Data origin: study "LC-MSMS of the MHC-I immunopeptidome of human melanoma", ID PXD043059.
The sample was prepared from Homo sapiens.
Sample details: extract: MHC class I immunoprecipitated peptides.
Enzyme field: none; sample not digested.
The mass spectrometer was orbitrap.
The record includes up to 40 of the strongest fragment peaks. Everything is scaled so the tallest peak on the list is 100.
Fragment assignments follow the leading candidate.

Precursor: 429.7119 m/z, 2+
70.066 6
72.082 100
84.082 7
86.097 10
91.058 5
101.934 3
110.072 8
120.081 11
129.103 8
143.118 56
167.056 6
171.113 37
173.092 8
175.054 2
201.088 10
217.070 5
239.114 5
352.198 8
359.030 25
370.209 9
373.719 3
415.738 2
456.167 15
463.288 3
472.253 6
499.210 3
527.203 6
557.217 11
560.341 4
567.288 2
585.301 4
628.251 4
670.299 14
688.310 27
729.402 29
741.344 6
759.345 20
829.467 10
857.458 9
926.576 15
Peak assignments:
imm. V: 72.082
imm. L/I: 86.097
imm. H: 110.072
a2: 143.118
b2: 171.113
int(AC): 175.054
int(HT): 239.114
y3-H2O: 352.198
y3: 370.209
y6-H2O: 567.288
y6: 585.301
y7-H2O: 670.299
y7: 688.310
y8-H2O: 741.344
y8: 759.345
Candidate: VACGSAHTL [firm]
Formula: C35H59N11O12S
Monoisotopic mass: 857.4065 Da
Precursor mass error: +3.2 ppm
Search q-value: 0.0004
Source protein: E3 ubiquitin-protein ligase HERC2 (HERC2, O95714)
Observed mass: 857.409 Da
Stretches of unproven order: G4-A6, H7-L9